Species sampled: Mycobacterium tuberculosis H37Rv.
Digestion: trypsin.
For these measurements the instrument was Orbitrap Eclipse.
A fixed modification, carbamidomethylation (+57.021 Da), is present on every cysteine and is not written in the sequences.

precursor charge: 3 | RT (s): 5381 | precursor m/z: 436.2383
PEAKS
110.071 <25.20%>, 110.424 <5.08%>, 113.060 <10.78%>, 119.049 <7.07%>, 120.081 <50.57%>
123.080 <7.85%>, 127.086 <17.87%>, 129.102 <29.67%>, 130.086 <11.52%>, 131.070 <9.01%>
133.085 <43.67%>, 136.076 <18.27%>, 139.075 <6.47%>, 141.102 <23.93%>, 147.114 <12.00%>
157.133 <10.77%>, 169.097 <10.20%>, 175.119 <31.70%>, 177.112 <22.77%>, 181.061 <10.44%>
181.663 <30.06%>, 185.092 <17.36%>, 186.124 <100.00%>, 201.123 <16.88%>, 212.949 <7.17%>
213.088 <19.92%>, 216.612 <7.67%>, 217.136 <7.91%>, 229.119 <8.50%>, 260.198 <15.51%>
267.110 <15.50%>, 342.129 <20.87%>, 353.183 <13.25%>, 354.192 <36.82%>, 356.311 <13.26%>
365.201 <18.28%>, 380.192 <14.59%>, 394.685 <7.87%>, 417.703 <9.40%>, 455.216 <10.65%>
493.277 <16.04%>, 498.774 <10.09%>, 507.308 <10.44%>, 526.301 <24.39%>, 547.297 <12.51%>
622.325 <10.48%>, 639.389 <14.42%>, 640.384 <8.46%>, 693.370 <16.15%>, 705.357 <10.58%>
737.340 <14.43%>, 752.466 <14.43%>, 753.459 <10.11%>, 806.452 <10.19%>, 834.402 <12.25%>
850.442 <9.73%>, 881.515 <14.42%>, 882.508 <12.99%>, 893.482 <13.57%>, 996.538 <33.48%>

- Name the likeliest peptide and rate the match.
  NVPDELLHELK
Estimated probability: 99%
Alternative assignments: none found

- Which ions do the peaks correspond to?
  Imm-H = 110.071 | y1-H2O = 129.102 | y1-NH3 = 130.086 | y1 = 147.114 | a2 = 186.124 | y2 = 260.198 | internal-PDE = 342.129 | y9^3 = 365.201 | internal-LHE = 380.192 | internal-PDEL = 455.216 | internal-ELLH = 493.277 | y8^2 = 498.774 | y4 = 526.301 | y9^2 = 547.297 | y5 = 639.389 | internal-PDELLH = 705.357 | y6 = 752.466 | y7 = 881.515 | y8 = 996.538